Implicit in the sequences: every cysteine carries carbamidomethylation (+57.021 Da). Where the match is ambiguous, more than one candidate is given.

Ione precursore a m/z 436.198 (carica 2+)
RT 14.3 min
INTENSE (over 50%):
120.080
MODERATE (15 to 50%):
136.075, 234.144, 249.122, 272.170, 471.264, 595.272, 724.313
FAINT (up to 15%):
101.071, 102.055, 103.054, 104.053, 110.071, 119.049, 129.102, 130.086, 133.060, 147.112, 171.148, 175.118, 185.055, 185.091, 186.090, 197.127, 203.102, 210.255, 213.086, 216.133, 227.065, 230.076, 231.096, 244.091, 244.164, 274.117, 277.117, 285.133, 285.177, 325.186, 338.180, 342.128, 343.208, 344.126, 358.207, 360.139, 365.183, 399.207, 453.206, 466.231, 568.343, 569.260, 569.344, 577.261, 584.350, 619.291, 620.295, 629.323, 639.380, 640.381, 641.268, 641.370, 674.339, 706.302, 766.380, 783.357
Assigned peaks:
120.08 imm F
249.12 a2
595.27 y5
724.31 y6
234.14 y2
129.10 y1-H2O
231.10 internal ET
203.10 internal ET-CO
147.11 y1
466.23 y4
365.18 y3
577.26 y5-H2O
277.12 b2
706.30 y6-H2O
102.06 imm E
130.09 y1-NH3
216.13 y2-H2O
213.09 internal ET-H2O
342.13 internal EET-H2O
104.05 imm M
360.14 internal EET
Likeliest peptide: FEETMSK (99%)
Modifications: none
Calculated monoisotopic mass: 870.3793 Da
Bond coverage: 6 of 6
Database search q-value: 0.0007
Order not shown by the fragments: none

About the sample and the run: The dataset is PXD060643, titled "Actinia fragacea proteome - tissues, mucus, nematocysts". Sampled organism(s): Actinia fragacea. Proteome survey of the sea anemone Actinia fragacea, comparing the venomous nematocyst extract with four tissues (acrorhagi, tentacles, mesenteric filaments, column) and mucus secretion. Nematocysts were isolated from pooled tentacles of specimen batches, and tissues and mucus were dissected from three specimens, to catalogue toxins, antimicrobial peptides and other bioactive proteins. Sample details: extract: SDT buffer protein extract, trypsin digest. The proteins were cleaved with trypsin. Data were collected on Q Exactive HF.